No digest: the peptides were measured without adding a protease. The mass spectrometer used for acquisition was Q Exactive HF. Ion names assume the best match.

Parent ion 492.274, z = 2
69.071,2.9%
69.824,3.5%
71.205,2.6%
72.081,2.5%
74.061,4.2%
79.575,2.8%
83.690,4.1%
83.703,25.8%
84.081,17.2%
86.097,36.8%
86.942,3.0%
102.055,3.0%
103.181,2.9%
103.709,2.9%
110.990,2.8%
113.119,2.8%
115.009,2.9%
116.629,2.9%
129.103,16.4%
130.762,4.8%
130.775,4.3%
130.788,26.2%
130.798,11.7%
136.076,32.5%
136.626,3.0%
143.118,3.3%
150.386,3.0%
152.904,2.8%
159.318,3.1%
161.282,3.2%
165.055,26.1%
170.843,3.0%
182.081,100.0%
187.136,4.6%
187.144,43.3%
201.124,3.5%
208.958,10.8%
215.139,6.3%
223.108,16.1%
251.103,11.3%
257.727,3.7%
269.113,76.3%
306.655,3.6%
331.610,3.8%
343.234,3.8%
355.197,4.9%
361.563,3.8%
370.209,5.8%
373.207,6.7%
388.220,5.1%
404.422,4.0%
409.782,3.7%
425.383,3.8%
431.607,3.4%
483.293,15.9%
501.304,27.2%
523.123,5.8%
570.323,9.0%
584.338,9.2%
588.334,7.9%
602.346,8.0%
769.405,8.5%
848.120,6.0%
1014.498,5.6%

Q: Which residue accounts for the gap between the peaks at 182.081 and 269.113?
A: The separation is 87.032, consistent with serine (S) at residue mass 87.032.

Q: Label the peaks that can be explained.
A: 182.081 is y1 | 269.113 is y2 | 187.144 is a2 | 86.097 is immonium L/I | 136.076 is immonium Y | 501.304 is b5 | 84.081 is immonium K-NH3 | 483.293 is b5-H2O | 251.103 is y2-H2O | 584.338 is b6-H2O | 769.405 is y7 | 602.346 is b6 | 373.207 is SATI internal | 215.139 is b2 | 388.220 is KSAT internal | 74.061 is a1 | 343.234 is b3 | 201.124 is IS internal

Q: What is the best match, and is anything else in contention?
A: TIKSATISY
ID confidence: 99%
Other candidates: none

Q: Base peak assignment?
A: The m/z 182.081 peak is y1, meaning the last residue (Y), charge 1+.